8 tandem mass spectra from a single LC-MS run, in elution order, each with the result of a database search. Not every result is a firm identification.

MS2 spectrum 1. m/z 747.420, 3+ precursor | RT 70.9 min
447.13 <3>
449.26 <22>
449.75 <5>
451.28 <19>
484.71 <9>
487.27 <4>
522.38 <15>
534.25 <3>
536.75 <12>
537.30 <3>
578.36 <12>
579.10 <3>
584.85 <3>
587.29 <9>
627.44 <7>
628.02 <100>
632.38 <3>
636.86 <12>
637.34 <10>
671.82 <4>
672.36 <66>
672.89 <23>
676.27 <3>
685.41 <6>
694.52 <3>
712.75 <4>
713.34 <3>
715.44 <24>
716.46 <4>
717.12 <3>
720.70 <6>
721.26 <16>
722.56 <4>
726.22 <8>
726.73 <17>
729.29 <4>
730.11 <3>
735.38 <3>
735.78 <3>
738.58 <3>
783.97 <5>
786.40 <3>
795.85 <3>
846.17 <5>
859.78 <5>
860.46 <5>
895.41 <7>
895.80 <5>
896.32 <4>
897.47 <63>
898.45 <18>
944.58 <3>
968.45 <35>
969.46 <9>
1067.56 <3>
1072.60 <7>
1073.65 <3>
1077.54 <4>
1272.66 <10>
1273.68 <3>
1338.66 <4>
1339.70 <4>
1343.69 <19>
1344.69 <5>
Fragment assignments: 451.28 is y1+; 522.38 is y2+; 685.41 is y3+; 897.47 is y5+; 968.45 is y6+; 484.71 is y6++; 1067.56 is y7+; 584.85 is y8++; 534.25 is b3+; 860.46 is b7+; 487.27 is b8++; 1072.60 is b9+; 536.75 is b9++; 587.29 is b10++; 1272.66 is b11+; 636.86 is b11++; 1343.69 is b12+; 672.36 is b12++; 721.26 is b13++; 895.41 is b16++; 786.40 is b6-NH3+; 578.36 is b10-H2O++; 628.02 is b11-H2O++; 449.26 is a2+ or y5++; 898.45 is y5+ isotope; 969.46 is y6+ isotope; 1073.65 is b9+ isotope; 1273.68 is b11+ isotope; 1344.69 is b12+ isotope
What it could be:
1. [TMTpro]-TAGPN[Deamidated]GGLVTVAPDYAK[TMTpro] (0.75)
Measured neutral mass: 2239.238 Da

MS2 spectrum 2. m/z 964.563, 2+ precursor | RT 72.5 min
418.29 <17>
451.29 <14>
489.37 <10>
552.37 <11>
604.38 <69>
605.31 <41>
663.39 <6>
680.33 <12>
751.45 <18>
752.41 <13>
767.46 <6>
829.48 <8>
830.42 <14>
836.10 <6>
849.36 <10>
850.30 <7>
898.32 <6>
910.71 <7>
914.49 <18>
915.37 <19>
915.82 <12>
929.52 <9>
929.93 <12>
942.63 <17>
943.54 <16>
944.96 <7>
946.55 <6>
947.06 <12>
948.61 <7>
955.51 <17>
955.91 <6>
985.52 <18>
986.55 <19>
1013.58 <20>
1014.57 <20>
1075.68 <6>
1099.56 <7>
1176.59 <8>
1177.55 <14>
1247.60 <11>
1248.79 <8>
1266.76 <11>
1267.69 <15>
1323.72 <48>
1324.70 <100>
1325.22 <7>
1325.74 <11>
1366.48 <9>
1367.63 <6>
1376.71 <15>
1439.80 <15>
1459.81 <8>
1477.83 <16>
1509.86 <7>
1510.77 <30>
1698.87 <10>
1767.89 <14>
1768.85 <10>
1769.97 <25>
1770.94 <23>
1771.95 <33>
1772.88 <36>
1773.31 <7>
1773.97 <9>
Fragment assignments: 451.29 is y1+; 552.37 is y2+; 680.33 is y3+; 751.45 is y4+; 914.49 is y5+; 985.52 is y6+; 1266.76 is y9+; 1323.72 is y10+; 1509.86 is y12+; 418.29 is b1+; 489.37 is b2+; 604.38 is b3+; 829.48 is b6+; 942.63 is b7+; 1013.58 is b8+; 1176.59 is b9+; 1247.60 is b10+; 663.39 is y3-NH3+; 1459.81 is b12-NH3+; 1248.79 is b10+ isotope
What it could be:
1. [TMTpro]-LADGPALAYAQTK[TMTpro] isolated at M+1 (0.95)
Monoisotopic mass: 1926.1072 Da; Explained intensity: 33%; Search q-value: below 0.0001; Measured neutral mass: 1927.111 Da (M+1 peak); Order not shown by the fragments: P5-A6

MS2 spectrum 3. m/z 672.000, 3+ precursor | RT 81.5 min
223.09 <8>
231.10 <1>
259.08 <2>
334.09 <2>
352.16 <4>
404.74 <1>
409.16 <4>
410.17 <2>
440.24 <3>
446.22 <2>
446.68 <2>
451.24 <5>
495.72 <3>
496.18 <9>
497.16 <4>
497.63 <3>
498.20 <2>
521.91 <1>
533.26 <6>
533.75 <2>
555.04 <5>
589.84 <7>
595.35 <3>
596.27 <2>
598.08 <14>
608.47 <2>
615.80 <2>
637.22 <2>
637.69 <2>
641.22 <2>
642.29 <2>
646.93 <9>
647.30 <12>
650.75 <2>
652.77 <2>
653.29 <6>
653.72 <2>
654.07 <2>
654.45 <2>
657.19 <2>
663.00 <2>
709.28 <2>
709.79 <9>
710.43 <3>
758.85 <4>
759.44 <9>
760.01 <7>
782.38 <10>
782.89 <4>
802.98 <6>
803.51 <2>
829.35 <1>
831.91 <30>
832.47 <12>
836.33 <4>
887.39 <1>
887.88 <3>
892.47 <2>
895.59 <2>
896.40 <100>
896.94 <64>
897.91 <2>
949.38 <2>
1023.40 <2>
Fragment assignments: 223.09 is y2+; 352.16 is y3+; 451.24 is y4+; 836.33 is y7+; 533.26 is b7++; 589.84 is b8++; 647.30 is b9++; 782.38 is b11++; 831.91 is b12++; 896.40 is b13++; 334.09 is y3-H2O+
What it could be:
1. [TMTpro]-TEC[Carbamidomethyl]LADALDNRVEFG (0.90)
Monoisotopic mass: 2012.9798 Da; Explained intensity: 44%; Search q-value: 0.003; Measured neutral mass: 2012.978 Da; Termini: one end was not made by the enzyme; Order not shown by the fragments: T1-A7, N10-R11, F14-G15

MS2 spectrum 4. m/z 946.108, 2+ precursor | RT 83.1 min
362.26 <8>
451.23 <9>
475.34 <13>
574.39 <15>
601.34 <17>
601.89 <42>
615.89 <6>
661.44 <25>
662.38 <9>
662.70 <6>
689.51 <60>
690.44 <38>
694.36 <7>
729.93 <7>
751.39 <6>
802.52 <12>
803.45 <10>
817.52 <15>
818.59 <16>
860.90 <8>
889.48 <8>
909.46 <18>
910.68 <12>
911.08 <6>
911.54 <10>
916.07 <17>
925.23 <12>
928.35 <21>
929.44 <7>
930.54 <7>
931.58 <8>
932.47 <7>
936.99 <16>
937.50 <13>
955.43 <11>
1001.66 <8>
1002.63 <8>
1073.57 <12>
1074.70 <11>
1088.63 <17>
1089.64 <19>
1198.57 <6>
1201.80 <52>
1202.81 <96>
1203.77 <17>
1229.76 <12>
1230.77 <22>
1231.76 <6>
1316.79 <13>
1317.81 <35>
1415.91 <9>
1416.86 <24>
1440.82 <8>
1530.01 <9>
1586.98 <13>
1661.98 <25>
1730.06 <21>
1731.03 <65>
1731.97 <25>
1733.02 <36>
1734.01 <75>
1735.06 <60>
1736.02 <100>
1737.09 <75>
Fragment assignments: 451.23 is y1+; 661.44 is y3+; 817.52 is y4+; 930.54 is y5+; 1001.66 is y6+; 1088.63 is y7+; 1201.80 is y8+; 601.89 is y8++; 1316.79 is y9+; 1415.91 is y10+; 362.26 is b1+; 475.34 is b2+; 574.39 is b3+; 689.51 is b4+; 802.52 is b5+; 889.48 is b6+; 1073.57 is b8+; 1229.76 is b9+; 662.38 is y3+ isotope; 1074.70 is b8+ isotope
What it could be:
1. [TMTpro]-GLVDLSAIRPLK[TMTpro] isolated at M+1 (0.99)
Monoisotopic mass: 1889.1959 Da; Explained intensity: 26%; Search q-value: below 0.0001; Measured neutral mass: 1890.201 Da (M+1 peak); Order not shown by the fragments: P10-L11

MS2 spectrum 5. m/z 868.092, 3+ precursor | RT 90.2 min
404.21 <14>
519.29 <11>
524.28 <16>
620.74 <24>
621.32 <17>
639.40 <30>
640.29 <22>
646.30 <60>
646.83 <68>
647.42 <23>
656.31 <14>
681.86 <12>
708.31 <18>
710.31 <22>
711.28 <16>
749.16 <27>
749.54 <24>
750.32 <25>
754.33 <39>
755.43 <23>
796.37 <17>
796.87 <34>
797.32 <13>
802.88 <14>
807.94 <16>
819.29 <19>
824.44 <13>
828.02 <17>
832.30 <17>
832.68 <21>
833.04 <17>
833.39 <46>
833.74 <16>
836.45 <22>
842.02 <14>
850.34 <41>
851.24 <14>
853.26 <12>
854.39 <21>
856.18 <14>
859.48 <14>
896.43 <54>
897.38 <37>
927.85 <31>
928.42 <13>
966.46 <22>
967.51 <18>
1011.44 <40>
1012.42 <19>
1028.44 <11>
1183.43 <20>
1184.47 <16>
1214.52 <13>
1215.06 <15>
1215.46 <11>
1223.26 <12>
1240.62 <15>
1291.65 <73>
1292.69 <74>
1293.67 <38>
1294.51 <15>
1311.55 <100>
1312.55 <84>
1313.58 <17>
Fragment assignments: 524.28 is y4+; 639.40 is y5+; 754.33 is y6+; 966.46 is y8+; 1291.65 is y11+; 646.83 is y11++; 681.86 is y12++; 710.31 is y13++; 796.87 is y15++; 854.39 is y16++; 927.85 is y17++; 404.21 is b1+; 519.29 is b2+; 896.43 is b5+; 1011.44 is b6+; 1183.43 is b8+; 1240.62 is b9+; 1311.55 is b10+; 656.31 is b10++; 1215.06 is b20++; 621.32 is y5-H2O+; 859.48 is b14-H2O++; 755.43 is y6+ isotope; 897.38 is b5+ isotope; 1012.42 is b6+ isotope; 1184.47 is b8+ isotope; 1292.69 is y11+ isotope; 1312.55 is b10+ isotope
What it could be:
1. [TMTpro]-VDDDFN[Deamidated]GDGAPDLVLDDLVHR (0.85)
Monoisotopic mass: 2601.2519 Da; Explained intensity: 56%; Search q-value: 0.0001; Measured neutral mass: 2601.254 Da; Order not shown by the fragments: G7-D8, P11-L13, V14-L15, L18-H20

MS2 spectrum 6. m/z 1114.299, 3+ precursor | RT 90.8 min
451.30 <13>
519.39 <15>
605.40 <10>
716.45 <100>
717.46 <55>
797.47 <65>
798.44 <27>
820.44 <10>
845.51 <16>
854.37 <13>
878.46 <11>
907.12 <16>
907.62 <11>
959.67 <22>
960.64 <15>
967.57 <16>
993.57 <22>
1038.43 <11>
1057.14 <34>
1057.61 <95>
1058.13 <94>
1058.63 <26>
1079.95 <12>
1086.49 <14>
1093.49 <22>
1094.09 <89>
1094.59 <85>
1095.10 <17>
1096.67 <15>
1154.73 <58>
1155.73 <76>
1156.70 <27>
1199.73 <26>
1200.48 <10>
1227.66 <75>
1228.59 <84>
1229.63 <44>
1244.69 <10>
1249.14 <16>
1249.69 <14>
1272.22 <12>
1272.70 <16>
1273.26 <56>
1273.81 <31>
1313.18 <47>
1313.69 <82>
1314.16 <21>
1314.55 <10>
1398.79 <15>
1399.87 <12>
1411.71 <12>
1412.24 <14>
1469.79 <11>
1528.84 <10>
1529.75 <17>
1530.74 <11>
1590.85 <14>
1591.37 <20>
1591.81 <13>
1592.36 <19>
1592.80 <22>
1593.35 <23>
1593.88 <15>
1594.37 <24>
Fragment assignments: 451.30 is y1+; 716.45 is y4+; 845.51 is y5+; 1057.61 is y7+; 1154.73 is y8+; 878.46 is y11++; 1057.14 is y15++; 1272.70 is y19++; 1411.71 is y21++; 519.39 is b2+; 797.47 is b4+; 854.37 is b5+; 1227.66 is b8+; 1528.84 is b11+; 1093.49 is b15++; 1313.18 is b19++; 717.46 is y4+ isotope; 798.44 is b4+ isotope
What it could be:
1. [TMTpro]-VDYDGPYLPGFGPAK[TMTpro]PIVEPPAK[TMTpro] isolated at M+1 (0.99)
Monoisotopic mass: 3338.8736 Da; Explained intensity: 36%; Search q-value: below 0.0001; Measured neutral mass: 3339.875 Da (M+1 peak); Order not shown by the fragments: V1-D2, Y3-D4, P6-L8, P9-F11, P13-K15, I17-V18, P20-A22

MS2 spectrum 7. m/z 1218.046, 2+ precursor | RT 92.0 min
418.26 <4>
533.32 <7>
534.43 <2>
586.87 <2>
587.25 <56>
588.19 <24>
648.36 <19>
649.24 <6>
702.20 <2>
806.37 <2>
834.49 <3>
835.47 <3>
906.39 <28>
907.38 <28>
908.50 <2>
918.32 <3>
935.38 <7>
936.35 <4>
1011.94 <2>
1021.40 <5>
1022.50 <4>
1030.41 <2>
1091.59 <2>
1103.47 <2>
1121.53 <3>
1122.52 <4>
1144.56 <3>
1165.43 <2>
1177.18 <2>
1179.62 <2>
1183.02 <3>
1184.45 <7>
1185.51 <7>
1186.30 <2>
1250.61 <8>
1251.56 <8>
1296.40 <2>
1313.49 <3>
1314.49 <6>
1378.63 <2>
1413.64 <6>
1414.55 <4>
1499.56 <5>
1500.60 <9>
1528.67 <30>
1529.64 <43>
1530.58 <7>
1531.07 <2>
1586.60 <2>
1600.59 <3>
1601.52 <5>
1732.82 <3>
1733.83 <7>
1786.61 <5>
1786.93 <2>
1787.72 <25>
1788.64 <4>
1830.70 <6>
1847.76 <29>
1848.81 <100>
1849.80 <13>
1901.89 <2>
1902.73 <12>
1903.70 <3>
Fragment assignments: 587.25 is y5+; 702.20 is y6+; 906.39 is y8+; 1021.40 is y9+; 1184.45 is y10+; 1313.49 is y11+; 1499.56 is y12+; 1600.59 is y13+; 1786.61 is y14+; 418.26 is b1+; 533.32 is b2+; 648.36 is b3+; 834.49 is b4+; 935.38 is b5+; 1121.53 is b6+; 1250.61 is b7+; 1413.64 is b8+; 1528.67 is b9+; 1732.82 is b11+; 1847.76 is b12+; 1103.47 is b6-H2O+; 806.37 is a4+; 1500.60 is a9+; 534.43 is b2+ isotope; 588.19 is y5+ isotope; 649.24 is b3+ isotope; 936.35 is b5+ isotope; 1251.56 is b7+ isotope; 1414.55 is b8+ isotope
What it could be:
1. [TMTpro]-IDDWTWEYDGFDPADER isolated at M+1 (0.99)
Monoisotopic mass: 2433.0722 Da; Explained intensity: 48%; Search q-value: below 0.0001; Measured neutral mass: 2434.077 Da (M+1 peak); Order not shown by the fragments: G10-F11, P13-R17

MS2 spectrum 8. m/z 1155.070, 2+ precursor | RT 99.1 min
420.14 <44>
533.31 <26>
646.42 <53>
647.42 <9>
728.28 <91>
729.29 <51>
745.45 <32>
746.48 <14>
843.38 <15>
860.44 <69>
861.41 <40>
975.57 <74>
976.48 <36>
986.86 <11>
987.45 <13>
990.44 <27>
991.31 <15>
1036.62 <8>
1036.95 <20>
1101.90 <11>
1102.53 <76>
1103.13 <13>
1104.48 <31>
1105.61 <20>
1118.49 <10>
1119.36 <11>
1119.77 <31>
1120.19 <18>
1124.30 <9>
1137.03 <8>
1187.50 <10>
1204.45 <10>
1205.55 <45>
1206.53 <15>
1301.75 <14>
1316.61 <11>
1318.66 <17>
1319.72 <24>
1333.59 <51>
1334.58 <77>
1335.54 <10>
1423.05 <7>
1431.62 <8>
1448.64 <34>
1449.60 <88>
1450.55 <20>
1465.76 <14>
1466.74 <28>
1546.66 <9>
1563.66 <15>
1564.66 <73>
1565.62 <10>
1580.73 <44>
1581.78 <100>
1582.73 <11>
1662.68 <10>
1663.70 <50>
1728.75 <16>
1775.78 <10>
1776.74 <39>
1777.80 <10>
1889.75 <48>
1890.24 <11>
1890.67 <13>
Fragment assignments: 728.28 is y5+; 843.38 is y6+; 990.44 is y7+; 1204.45 is y9+; 1333.59 is y10+; 1448.64 is y11+; 1563.66 is y12+; 1662.68 is y13+; 1775.78 is y14+; 420.14 is b1+; 533.31 is b2+; 646.42 is b3+; 745.45 is b4+; 860.44 is b5+; 975.57 is b6+; 1104.48 is b7+; 1205.55 is b8+; 1318.66 is b9+; 1465.76 is b10+; 1580.73 is b11+; 1316.61 is y10-NH3+; 1431.62 is y11-NH3+; 1546.66 is y12-NH3+; 1187.50 is y9-NH3+ or b8-H2O+; 647.42 is b3+ isotope; 729.29 is y5+ isotope; 746.48 is b4+ isotope; 861.41 is b5+ isotope; 976.48 is b6+ isotope; 991.31 is y7+ isotope; 1105.61 is b7+ isotope; 1206.53 is b8+ isotope
What it could be:
1. [TMTpro]-DILVDDETLFDFYDQR isolated at M+1 (0.99)
Monoisotopic mass: 2307.1231 Da; Explained intensity: 52%; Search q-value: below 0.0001; Measured neutral mass: 2308.125 Da (M+1 peak); Order not shown by the fragments: F12-R16

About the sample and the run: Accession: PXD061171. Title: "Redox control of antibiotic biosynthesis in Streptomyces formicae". The sample originates from Streptomyces formicae. Sample details: material: whole-cell biomass; medium: SFM agar; time: 5 days growth. Digestion: trypsin. Mass spectrometer Orbitrap Eclipse, fragmentation CID. Fragment tolerance: 0.5 m/z.